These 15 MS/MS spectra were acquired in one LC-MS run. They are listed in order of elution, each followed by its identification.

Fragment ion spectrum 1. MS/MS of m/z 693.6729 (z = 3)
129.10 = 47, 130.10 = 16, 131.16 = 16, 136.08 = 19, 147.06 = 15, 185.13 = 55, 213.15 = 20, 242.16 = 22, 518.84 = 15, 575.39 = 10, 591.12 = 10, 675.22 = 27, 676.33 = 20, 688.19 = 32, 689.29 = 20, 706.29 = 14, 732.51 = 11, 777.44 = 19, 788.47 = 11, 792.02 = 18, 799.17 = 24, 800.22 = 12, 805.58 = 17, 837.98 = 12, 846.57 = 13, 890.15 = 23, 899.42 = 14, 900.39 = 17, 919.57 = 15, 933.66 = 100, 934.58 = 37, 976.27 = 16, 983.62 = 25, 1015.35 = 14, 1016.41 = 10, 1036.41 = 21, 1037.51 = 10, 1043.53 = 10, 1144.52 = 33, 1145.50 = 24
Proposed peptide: KNLDSTTVAIHDEEIYCK
Match confidence: 0.90
Other possibilities: nothing close
Elemental formula: C89H143N23O32S
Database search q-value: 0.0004
Precursor neutral mass: 2077.997 Da
Residues whose order the peaks leave open: N2-I10, D12-E14, I15-C17
Fragment ions: 129.10: y1-18 | 1036.41: y8 | 777.44: b14^2 | 136.08: imm. Y | 976.27: y17^2 | 518.84: y8^2 or b14^3 | 147.06: y1 | 899.42: y7 | 1037.51: y8+i | 1043.53: b10 | 575.39: y9^2 or y15^3 | 591.12: b11^2

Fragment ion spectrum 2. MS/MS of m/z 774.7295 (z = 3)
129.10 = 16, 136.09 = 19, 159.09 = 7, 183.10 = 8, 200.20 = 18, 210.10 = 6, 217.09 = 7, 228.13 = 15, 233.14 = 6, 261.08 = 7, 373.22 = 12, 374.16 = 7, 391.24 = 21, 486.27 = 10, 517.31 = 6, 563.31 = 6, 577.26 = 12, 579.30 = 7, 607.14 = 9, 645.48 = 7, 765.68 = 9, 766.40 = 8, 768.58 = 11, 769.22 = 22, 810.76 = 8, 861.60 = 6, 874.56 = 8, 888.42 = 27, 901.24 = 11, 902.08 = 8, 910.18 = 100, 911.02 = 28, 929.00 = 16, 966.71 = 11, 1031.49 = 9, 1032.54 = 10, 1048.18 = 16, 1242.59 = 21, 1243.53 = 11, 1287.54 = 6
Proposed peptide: QVYIPTYSKPNPNQISSSNGK
Match confidence: 0.90
Other possibilities: nothing close
Elemental formula: C102H160N28O34
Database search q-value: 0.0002
Precursor neutral mass: 2321.167 Da
Residues whose order the peaks leave open: Q1-V2, Y7-K9, P10-N11, P12-I15, S16-K21
Fragment ions: 910.18: y17^2 | 1242.59: y12 | 391.24: b3 | 136.09: imm. Y | 200.20: a2 | 1048.18: y19^2 | 129.10: y1-18 | 228.13: b2 | 373.22: b3-18 | 1243.53: y12+i | 966.71: y18^2 | 486.27: b4-18 | 607.14: y17^3 | 1031.49: y10 | 810.76: y15^2 | 579.30: y6 | 861.60: y16^2 | 210.10: b2-18

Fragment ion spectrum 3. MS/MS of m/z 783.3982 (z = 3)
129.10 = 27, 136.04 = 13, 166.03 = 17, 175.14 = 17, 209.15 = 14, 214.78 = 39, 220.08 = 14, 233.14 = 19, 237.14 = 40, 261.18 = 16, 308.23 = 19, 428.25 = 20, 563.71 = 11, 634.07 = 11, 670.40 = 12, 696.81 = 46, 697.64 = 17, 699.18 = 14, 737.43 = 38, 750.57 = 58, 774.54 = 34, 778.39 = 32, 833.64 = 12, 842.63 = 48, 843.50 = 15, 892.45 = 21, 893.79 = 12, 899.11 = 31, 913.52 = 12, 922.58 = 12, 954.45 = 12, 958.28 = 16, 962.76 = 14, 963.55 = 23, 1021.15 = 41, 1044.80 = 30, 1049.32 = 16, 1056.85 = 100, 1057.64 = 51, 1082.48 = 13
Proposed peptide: VHAQEAAIIASMPGAQETDPRR
Match confidence: 0.90
Other possibilities: nothing close
Elemental formula: C98H162N32O33S
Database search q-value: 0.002
Precursor neutral mass: 2347.173 Da
Residues whose order the peaks leave open: Q4-E5, A6-M12, P13-D19
Fragment ions: 1056.85: y20^2 | 750.57: y21^3 | 1021.15: y19^2 | 237.14: b2 | 214.78: y3^2 | 892.45: y17^2 | 428.25: y3 | 308.23: b3 | 166.03: y2^2 | 175.14: y1 | 209.15: a2 | 954.45: y8-18 | 563.71: y10^2

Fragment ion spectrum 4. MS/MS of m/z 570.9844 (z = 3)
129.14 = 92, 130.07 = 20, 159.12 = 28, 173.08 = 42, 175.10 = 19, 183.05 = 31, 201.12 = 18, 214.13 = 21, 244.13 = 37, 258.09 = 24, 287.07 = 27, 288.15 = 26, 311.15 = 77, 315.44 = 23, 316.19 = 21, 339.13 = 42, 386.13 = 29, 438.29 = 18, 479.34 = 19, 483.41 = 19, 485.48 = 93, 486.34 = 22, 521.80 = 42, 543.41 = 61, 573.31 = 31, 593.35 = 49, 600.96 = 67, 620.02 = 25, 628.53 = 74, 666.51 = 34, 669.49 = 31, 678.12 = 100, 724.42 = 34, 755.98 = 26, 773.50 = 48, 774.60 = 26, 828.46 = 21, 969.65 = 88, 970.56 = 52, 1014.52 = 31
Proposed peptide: EAGVVNGDPVSLGIQKK
Match confidence: 0.90
Other possibilities: nothing close
Elemental formula: C74H127N21O25
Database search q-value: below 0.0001
Precursor neutral mass: 1709.931 Da
Residues whose order the peaks leave open: E1-A2, N6-D8, P9-V10, S11-L12, G13-K17
Fragment ions: 678.12: y13^2 | 485.48: y9^2 or y14^3 | 129.14: y1-18 | 969.65: y9 | 628.53: y12^2 | 970.56: y9+i | 773.50: y7 | 173.08: a2 | 339.13: b4-18 | 573.31: y5 | 183.05: b2-18 | 386.13: y3-17 | 287.07: y5^2 | 774.60: y7+i | 755.98: y15^2 | 258.09: b3 | 201.12: b2 | 438.29: b5-18

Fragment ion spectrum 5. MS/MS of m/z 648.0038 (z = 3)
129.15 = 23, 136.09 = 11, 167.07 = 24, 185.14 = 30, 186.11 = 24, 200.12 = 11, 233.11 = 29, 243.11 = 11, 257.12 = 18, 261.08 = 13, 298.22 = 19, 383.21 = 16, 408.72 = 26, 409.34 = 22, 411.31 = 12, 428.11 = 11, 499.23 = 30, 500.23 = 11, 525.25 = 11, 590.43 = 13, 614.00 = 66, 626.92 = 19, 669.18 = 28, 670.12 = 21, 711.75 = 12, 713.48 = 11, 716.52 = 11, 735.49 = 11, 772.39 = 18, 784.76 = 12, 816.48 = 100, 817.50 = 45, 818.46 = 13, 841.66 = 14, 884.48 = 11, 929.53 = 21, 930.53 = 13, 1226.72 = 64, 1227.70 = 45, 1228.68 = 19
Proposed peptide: EMANAAQPSLLPEESVKK
Match confidence: 0.90
Other possibilities: nothing close
Elemental formula: C83H140N22O29S
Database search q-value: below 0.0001
Precursor neutral mass: 1940.990 Da
Residues whose order the peaks leave open: E1-M2, A3-A5, A6-Q7, P8-L10, P12-E13, E14-S15, V16-K18
Fragment ions: 816.48: y7 | 614.00: y11^2 | 1226.72: y11 | 1227.70: y11+i | 817.50: y7+i | 499.23: b5-18 | 233.11: a2 | 408.72: y7^2 | 129.15: y1-18 | 929.53: y8 | 257.12: y2-18 | 841.66: y16^2 | 590.43: y5 | 261.08: b2 | 930.53: y8+i | 784.76: b15^2 | 428.11: b4-18 | 713.48: y13^2 | 500.23: b5-18+i | 243.11: b2-18 | 716.52: b7

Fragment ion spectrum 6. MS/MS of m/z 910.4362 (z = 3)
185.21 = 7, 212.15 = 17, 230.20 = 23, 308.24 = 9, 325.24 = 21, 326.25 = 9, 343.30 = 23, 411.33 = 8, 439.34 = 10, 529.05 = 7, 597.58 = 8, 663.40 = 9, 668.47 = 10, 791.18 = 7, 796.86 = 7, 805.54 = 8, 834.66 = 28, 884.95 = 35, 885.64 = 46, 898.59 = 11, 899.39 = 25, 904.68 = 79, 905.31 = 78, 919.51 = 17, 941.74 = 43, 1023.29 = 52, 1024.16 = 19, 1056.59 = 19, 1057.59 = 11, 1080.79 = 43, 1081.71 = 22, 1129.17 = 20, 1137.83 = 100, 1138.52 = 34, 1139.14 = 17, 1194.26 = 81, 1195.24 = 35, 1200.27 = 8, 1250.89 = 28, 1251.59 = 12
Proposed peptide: QTIINDYITSQQMHHNAASAMAQR
Match confidence: 0.99
Other possibilities: nothing close
Elemental formula: C113H181N37O38S2
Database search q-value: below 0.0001
Precursor neutral mass: 2728.287 Da
Residues whose order the peaks leave open: Q1-T2, Q11-M13, S19-R24
Fragment ions: 1137.83: y20^2 | 1194.26: y21^2 | 904.68: precursor-18^3 | 1023.29: y18^2 | 941.74: y17^2 | 1080.79: y19^2 | 884.95: y16^2 | 1250.89: y22^2 | 834.66: y15^2 | 343.30: b3 | 230.20: b2 | 325.24: b3-18 | 1056.59: y10 | 919.51: y9 | 212.15: b2-18 | 1057.59: y10+i | 668.47: b6-17 | 439.34: b4-17 | 663.40: y6 | 805.54: y8 | 597.58: y11^2 | 791.18: y14^2 | 529.05: y10^2 | 796.86: y21^3

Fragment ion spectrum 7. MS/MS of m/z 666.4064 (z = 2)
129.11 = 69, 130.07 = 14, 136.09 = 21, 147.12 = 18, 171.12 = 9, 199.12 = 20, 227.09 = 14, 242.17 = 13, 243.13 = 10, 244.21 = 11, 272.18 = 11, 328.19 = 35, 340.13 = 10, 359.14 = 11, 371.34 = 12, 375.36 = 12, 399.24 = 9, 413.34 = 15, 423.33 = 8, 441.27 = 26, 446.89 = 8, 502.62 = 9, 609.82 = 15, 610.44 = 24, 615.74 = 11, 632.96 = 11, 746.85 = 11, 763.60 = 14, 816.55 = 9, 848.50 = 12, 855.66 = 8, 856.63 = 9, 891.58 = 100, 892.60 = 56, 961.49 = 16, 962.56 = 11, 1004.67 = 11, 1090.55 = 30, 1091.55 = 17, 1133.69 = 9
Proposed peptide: TPELPLAPRPLK
Match confidence: 0.99
Other possibilities: nothing close
Elemental formula: C62H106N16O16
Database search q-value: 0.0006
Precursor neutral mass: 1330.798 Da
Residues whose order the peaks leave open: T1-P2, P5-A7, P8-L11
Fragment ions: 891.58: y8 | 129.11: y1-18 | 892.60: y8+i | 328.19: b3 | 441.27: b4 | 610.44: y5 | 199.12: b2 | 147.12: y1 | 413.34: a4 | 242.17: y2-18 | 1004.67: y9 | 1133.69: y10 | 171.12: a2 | 423.33: b4-18

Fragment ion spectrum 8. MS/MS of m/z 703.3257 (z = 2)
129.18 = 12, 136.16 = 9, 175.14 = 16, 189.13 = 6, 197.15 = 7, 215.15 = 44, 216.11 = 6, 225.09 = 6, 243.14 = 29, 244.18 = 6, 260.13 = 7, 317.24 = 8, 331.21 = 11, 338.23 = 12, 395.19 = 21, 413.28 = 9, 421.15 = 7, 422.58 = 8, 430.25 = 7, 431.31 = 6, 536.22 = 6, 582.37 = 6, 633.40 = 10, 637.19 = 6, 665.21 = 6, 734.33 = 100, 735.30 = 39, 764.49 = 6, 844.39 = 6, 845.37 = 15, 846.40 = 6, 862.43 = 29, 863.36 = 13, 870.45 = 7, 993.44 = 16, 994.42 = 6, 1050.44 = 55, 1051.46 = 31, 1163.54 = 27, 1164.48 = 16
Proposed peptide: EILGMQPSEMDR
Match confidence: 0.99
Other possibilities: nothing close
Elemental formula: C57H96N16O21S2
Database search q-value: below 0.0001
Precursor neutral mass: 1404.637 Da
Residues whose order the peaks leave open: E1-I2, S8-E9, M10-D11
Fragment ions: 734.33: y6 | 1050.44: y9 | 215.15: a2 | 735.30: y6+i | 1051.46: y9+i | 862.43: y7 | 243.14: b2 | 1163.54: y10 | 395.19: b4-18 | 175.14: y1 | 1164.48: y10+i | 993.44: y8 | 845.37: y7-17 | 863.36: y7+i | 338.23: b3-18 | 413.28: b4 | 421.15: y3 | 994.42: y8+i | 582.37: y10^2 | 637.19: y5 | 846.40: y7-17+i | 225.09: b2-18 | 844.39: y7-18

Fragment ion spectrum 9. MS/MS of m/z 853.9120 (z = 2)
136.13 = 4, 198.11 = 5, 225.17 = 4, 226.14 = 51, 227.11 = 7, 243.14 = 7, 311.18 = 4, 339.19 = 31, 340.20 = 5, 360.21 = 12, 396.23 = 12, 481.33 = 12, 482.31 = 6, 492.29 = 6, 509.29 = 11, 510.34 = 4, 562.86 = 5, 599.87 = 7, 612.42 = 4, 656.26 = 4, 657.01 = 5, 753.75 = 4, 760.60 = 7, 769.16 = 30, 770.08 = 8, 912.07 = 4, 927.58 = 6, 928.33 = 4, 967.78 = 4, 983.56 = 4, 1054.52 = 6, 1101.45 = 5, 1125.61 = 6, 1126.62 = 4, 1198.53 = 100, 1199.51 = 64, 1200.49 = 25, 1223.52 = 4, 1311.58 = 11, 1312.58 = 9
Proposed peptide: GLPQLPSSCYSVDQGR
Match confidence: 0.90
Other possibilities: nothing close
Elemental formula: C72H115N21O25S
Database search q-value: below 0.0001
Precursor neutral mass: 1705.809 Da
Residues whose order the peaks leave open: G1-L2, P3-Q4, S7-D13, Q14-R16
Fragment ions: 1198.53: y11 | 1199.51: y11+i | 769.16: y14^2 | 360.21: y3 | 396.23: b4 | 481.33: a5 | 1311.58: y12 | 509.29: b5 | 1312.58: y12+i | 599.87: y11^2 | 492.29: b5-17 | 1101.45: y10 | 510.34: b5+i | 656.26: y12^2 | 136.13: imm. Y

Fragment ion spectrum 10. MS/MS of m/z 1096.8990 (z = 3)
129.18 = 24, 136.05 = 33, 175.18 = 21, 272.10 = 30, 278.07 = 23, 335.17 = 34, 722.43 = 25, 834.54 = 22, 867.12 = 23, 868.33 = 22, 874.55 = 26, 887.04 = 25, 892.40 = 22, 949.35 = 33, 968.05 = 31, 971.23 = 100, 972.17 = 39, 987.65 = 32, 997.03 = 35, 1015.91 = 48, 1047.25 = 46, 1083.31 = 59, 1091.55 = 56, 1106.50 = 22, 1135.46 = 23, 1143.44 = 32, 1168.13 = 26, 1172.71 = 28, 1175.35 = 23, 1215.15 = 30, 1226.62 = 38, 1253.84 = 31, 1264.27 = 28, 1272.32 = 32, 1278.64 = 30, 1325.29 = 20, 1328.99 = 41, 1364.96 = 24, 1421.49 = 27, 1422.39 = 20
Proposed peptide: NYGILADATEQVGQHKDAYQVILDGVKGGTK
Match confidence: 0.90
Other possibilities: nothing close
Elemental formula: C144H230N40O48
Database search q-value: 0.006
Precursor neutral mass: 3287.675 Da
Residues whose order the peaks leave open: N1-Y2, D7-V21, L23-K31
Fragment ions: 1328.99: y25^2 | 335.17: b3 | 136.05: imm. Y | 987.65: y10 | 1421.49: y27^2 | 874.55: y9 | 129.18: y1-18 | 1364.96: y26^2 | 278.07: b2

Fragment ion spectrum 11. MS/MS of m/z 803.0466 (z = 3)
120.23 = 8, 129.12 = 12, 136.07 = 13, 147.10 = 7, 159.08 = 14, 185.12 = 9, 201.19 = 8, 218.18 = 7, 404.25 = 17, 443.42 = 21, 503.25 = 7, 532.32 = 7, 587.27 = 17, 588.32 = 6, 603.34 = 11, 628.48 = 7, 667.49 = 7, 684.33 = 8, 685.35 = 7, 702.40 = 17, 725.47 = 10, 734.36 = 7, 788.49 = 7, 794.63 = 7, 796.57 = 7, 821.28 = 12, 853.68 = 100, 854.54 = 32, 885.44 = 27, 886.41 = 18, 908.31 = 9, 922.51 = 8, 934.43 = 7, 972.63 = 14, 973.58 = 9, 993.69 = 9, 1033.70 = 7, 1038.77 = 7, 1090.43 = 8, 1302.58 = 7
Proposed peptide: ASSSAQAVPPSSCDFSPGDLVWAK
Match confidence: 0.90
Other possibilities: nothing close
Elemental formula: C105H159N27O36S
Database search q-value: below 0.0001
Precursor neutral mass: 2406.118 Da
Residues whose order the peaks leave open: A1-Q6, P9-C13, D14-F15, G18-L20, V21-A23
Fragment ions: 853.68: y16^2 | 885.44: y8 | 443.42: y8^2 | 886.41: y8+i | 404.25: y3 or b5 | 702.40: b8 | 587.27: b13^2 | 972.63: y9 | 129.12: y1-18 | 603.34: b7 | 993.69: b21-18^2 or y19-18^2 | 973.58: y9+i | 201.19: y2-17 | 120.23: imm. F | 684.33: b8-18 | 503.25: y4 | 788.49: y7 | 147.10: y1 | 532.32: b6

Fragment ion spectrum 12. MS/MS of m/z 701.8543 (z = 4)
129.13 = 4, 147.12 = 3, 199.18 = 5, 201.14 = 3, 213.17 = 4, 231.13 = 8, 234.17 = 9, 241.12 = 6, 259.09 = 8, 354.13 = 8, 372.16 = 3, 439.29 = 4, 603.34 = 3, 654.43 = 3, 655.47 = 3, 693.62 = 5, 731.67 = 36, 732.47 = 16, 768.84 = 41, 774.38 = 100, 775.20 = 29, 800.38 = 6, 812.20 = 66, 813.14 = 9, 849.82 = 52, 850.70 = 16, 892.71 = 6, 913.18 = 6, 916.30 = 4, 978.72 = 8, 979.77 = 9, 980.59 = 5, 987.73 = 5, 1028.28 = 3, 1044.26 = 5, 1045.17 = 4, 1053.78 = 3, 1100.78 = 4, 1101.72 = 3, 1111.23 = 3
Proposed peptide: EELIQNMDRVDREITMVEQQISK
Match confidence: 0.99
Other possibilities: nothing close
Elemental formula: C116H198N34O42S2
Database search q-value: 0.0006
Precursor neutral mass: 2803.388 Da
Residues whose order the peaks leave open: Q5-N6, M7-M16, V17-E18, Q19-I21
Fragment ions: 774.38: y19^3 | 812.20: y20^3 | 849.82: y21^3 | 731.67: y12^2 or y18^3 | 234.17: y2 | 978.72: b16-18^2 | 259.09: b2 | 354.13: b3-18 | 231.13: a2 | 241.12: b2-18 | 892.71: y22^3 | 987.73: b16^2 | 693.62: y17^3 | 129.13: y1-18 | 603.34: y5 | 147.12: y1 | 372.16: b3

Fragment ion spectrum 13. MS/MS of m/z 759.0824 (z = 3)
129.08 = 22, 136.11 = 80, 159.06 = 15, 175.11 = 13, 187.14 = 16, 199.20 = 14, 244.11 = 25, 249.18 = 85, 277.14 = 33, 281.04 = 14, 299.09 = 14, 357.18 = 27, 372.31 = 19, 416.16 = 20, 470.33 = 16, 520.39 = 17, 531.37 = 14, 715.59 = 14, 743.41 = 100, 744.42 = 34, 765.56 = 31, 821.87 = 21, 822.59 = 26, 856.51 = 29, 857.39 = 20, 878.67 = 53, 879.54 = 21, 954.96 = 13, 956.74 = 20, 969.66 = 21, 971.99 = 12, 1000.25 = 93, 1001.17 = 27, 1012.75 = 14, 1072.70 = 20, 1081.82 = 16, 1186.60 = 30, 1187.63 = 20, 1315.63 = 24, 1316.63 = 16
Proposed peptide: LYSGVLITLENCLLPDDKLR
Match confidence: 0.99
Other possibilities: nothing close
Elemental formula: C102H171N25O31S
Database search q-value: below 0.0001
Precursor neutral mass: 2274.225 Da
Residues whose order the peaks leave open: G4-V5, T8-L9, N11-C12, P15-D16, K18-L19
Fragment ions: 743.41: y6 | 1000.25: y18^2 | 249.18: a2 | 136.11: imm. Y | 878.67: y15^2 | 744.42: y6+i | 277.14: b2 | 765.56: y13^2 | 1186.60: y10 | 856.51: y7 | 1315.63: y11 | 821.87: y14^2 | 969.66: y8 | 1187.63: y10+i | 956.74: y17^2 | 416.16: y3 | 857.39: y7+i | 1072.70: y9 or y19-18^2 | 372.31: y6^2 | 520.39: b5 | 1081.82: y19^2 | 1316.63: y11+i | 531.37: y4 | 175.11: y1

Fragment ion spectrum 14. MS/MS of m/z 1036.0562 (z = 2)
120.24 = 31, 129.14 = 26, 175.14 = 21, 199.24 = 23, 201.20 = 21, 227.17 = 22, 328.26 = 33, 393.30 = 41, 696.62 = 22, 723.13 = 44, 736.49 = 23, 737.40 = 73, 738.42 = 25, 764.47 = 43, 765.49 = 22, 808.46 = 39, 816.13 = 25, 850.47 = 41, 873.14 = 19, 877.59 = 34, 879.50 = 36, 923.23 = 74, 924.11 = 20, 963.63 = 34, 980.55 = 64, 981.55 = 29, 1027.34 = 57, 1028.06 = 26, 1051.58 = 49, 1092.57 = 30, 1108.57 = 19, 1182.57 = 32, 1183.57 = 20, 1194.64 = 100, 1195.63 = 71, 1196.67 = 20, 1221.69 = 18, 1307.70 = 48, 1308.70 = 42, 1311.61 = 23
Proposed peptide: LITLADHICQIITQDFAR
Match confidence: 0.99
Other possibilities: nothing close
Elemental formula: C92H151N25O27S
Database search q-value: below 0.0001
Precursor neutral mass: 2070.098 Da
Residues whose order the peaks leave open: A5-D6, T13-D15, F16-A17
Fragment ions: 1194.64: y10 | 923.23: y16^2 | 737.40: y6 | 1195.63: y10+i | 980.55: b9 | 1027.34: precursor-18^2 | 1307.70: y11 | 723.13: y12^2 | 764.47: b7 | 1308.70: y11+i | 393.30: y3 | 850.47: y7 | 877.59: b8 | 963.63: y8 | 328.26: b3 | 120.24: imm. F | 981.55: b9+i | 738.42: y6+i | 816.13: y14^2 | 199.24: a2 | 736.49: a7 | 227.17: b2 | 765.49: b7+i | 175.14: y1 | 1108.57: b10 | 1221.69: b11

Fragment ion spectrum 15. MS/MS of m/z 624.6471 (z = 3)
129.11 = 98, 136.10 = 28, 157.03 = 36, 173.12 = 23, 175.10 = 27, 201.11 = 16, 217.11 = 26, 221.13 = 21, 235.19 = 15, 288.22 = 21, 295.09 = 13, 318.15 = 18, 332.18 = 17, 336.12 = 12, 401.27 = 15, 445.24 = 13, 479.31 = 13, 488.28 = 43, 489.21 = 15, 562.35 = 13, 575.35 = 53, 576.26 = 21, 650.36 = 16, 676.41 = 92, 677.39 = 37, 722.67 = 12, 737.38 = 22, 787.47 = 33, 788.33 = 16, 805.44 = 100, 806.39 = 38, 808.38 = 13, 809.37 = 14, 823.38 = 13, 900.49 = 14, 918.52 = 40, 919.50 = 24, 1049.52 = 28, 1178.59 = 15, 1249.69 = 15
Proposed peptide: GVSTFMAEM(+15.99)LETASILR
Match confidence: 0.98
Other possibilities: nothing close
Elemental formula: C80H134N20O27S2
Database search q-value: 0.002
Precursor neutral mass: 1870.919 Da
Residues whose order the peaks leave open: G1-V2, S3-T4, F5-M6, M9-A13
Fragment ions: 129.11: a2 | 488.28: y4 | 157.03: b2 | 1049.52: y9 | 175.10: y1 | 173.12: b4^2 | 288.22: y2 | 201.11: y3^2 | 401.27: y3 | 1178.59: y10 | 489.21: y4+i | 1249.69: y11 | 823.38: b8

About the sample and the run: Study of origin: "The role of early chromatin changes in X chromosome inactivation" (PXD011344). The biological source of the sample is Mus musculus. The sample: strain: TX1072 female embryonic stem cell line or derived clone; material: embryonic stem cell nuclear extract; extract: anti-FLAG immunoprecipitation, on-bead digest. The enzyme used for digestion was trypsin. Instrument: Orbitrap Fusion; fragmentation: HCD. Fragments were measured at unit resolution, so match them within 0.5 m/z.